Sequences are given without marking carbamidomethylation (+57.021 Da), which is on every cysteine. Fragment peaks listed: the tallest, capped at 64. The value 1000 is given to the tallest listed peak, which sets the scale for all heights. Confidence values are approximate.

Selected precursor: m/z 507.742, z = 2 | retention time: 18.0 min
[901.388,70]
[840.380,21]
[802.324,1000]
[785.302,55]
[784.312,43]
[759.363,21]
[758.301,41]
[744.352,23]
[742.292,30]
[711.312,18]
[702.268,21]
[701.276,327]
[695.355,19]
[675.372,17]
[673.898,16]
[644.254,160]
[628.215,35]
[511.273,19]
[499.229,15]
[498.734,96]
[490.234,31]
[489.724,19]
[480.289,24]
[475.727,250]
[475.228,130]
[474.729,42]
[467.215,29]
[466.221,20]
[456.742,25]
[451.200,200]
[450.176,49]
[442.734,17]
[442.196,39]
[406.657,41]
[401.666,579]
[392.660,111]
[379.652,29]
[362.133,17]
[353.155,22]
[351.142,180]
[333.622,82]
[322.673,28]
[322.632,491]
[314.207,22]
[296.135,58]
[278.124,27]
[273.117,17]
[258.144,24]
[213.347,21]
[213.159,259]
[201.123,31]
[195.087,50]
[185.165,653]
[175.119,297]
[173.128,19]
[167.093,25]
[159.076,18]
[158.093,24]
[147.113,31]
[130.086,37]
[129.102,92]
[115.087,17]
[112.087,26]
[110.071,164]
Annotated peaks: 175.119 = y1, 450.176 = y3, 644.254 = y5, 322.632 = y5^2+, 701.276 = y6, 351.142 = y6^2+, 802.324 = y7, 401.666 = y7^2+, 901.388 = y8, 451.200 = y8^2+, 213.159 = b2, 314.207 = b3, 158.093 = y1-NH3, 273.117 = y2-NH3, 784.312 = y7-H2O, 785.302 = y7-NH3, 392.660 = y7-H2O^2+, 442.196 = y8-H2O^2+, 185.165 = a2, 498.734 = p-H2O^2+, 499.229 = p-NH3^2+, 159.076 = internal TG, 167.093 = internal GH-CO, 173.128 = internal VT-CO, 195.087 = internal GH, 201.123 = internal VT, 258.144 = internal VTG, 278.124 = internal TGH-H2O, 296.135 = internal TGH, 353.155 = internal TGHG, 110.071 = Imm-H, 112.087 = Imm-R-NH3
Assignment: LVTGHGCDR (confident, 99%)
Modified residues: only the fixed ones | Calculated monoisotopic mass: 1013.4713 Da | Share of listed intensity explained: 80% | Bonds covered: 6 of 8 | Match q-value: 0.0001 | Protein match: Laminin subunit beta-2 (Lamb2, Q61292) | Organism: Mus musculus | Neutral mass: 1013.469 Da | Order not fixed by the main ion series: H5-G6, C7-D8

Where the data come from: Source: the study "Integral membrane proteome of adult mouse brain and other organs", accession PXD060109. Organism(s): Mus musculus. Conditions of this sample: genotype: wild type; material: lung; extract: integral membrane fraction (carbonate-extracted); time: adult. Protease used: trypsin.